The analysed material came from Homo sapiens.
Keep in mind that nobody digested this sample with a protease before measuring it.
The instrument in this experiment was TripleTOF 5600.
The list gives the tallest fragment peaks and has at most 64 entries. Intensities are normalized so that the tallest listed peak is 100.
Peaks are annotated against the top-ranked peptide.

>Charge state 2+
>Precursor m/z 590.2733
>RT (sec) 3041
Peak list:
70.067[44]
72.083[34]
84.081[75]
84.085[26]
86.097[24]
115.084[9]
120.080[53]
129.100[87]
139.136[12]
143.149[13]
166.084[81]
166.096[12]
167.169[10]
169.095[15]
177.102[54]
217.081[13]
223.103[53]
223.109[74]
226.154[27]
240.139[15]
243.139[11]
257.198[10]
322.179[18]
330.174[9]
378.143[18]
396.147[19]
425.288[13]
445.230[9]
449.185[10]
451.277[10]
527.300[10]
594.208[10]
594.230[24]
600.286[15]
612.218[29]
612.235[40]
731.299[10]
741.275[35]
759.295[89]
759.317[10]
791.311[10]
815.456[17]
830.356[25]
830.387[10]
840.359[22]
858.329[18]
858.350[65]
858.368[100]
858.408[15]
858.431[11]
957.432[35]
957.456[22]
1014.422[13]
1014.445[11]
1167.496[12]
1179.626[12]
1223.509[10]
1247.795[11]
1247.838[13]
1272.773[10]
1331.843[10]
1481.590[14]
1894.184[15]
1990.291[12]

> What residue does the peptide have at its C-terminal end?
F (phenylalanine).

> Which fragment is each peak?
166.084 → y1
223.109 → y2
322.179 → y3
396.147 → b3
612.218 → b5
759.295 → b6
858.368 → b7
957.432 → b8
1014.445 → b9
378.143 → b3-H2O
594.208 → b5-H2O
741.275 → b6-H2O
840.359 → b7-H2O
731.299 → a6
72.083 → imm V
120.080 → imm F

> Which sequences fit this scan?
EEHSEFVVGF
Assignment confidence: 99%
Other contenders: none close

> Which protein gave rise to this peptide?
Uridine 5'-monophosphate synthase (UMPS, P11172), residues 391 to 400.

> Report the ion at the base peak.
The signal at m/z 858.368 corresponds to b7, namely the first 7 residues (EEHSEFV), charge 1+.